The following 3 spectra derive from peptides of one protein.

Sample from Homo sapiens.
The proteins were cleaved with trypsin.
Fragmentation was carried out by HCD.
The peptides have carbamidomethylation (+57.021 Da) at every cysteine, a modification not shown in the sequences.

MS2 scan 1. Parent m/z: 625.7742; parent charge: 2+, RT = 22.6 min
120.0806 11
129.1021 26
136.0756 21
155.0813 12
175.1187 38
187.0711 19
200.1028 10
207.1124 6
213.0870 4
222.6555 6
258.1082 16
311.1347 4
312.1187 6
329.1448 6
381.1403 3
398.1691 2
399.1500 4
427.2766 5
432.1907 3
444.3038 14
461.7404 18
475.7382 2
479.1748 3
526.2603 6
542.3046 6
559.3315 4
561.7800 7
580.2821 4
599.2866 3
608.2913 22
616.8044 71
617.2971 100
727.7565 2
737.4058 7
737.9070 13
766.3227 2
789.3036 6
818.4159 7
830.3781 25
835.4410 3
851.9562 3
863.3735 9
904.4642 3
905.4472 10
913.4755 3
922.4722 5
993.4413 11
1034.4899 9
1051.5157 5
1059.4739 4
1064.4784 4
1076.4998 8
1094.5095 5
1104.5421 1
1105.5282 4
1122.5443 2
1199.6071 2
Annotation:
175.1187,y1
580.2821,y4
830.3781,y6
993.4413,y7
1064.4784,y8
187.0711,b2
258.1082,b3
398.1691,internal AYY
136.0756,immonium Y
Proposed peptide: DAAYYSYQNR
Conf.: 99%
Also possible: none in contention

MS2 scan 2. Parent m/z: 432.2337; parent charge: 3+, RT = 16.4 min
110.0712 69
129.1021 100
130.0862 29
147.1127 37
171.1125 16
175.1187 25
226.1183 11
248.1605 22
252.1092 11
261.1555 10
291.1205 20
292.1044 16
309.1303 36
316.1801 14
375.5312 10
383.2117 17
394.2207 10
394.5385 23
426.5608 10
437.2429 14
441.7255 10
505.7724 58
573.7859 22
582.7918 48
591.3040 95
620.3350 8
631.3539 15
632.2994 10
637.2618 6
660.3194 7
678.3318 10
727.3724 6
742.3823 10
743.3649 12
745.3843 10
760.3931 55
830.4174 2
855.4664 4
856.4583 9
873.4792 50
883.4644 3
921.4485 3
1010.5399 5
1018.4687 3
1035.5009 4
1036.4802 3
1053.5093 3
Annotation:
147.1127,y1
261.1555,y2
631.3539,y5
316.1801,y5++
760.3931,y6
873.4792,y7
437.2429,y7++
1010.5399,y8
505.7724,y8++
375.5312,y9+++
591.3040,y10++
394.5385,y10+++
171.1125,b2
129.1021,y1-H2O
130.0862,y1-NH3
742.3823,y6-H2O
743.3649,y6-NH3
855.4664,y7-H2O
856.4583,y7-NH3
582.7918,y10-NH3++
426.5608,precursor-NH3+++
252.1092,internal NH
309.1303,internal GNH
110.0712,immonium H
Proposed peptide: LGNHLEDRVNK
Conf.: 99%
Also possible: none in contention

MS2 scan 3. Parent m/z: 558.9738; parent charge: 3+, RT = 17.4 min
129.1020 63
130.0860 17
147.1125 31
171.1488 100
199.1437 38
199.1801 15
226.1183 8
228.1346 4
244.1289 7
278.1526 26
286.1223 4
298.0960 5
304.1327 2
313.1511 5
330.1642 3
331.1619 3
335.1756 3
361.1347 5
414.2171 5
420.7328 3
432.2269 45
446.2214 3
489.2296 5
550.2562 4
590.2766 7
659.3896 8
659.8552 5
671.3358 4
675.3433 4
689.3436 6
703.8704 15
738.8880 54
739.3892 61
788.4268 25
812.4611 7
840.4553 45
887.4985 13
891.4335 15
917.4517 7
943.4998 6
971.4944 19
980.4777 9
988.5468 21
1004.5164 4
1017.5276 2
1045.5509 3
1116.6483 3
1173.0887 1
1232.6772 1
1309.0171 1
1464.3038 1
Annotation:
147.1125,y1
278.1526,y2
335.1756,y3
432.2269,y4
659.3896,y6
988.5468,y9
1116.6483,y10
659.8552,y12++
738.8880,y14++
199.1437,b2
129.1020,y1-H2O
130.0860,y1-NH3
414.2171,y4-H2O
171.1488,a2
244.1289,internal DK
286.1223,internal PGM
313.1511,internal SDK-H2O
330.1642,internal TVE
331.1619,internal SDK
361.1347,internal ASSD
739.3892,y14++ iso1
Proposed peptide: VVASSDKTVEVKPGMK
Conf.: 99%
Also possible: none in contention

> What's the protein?
CREB-binding protein (CREBBP, Q92793).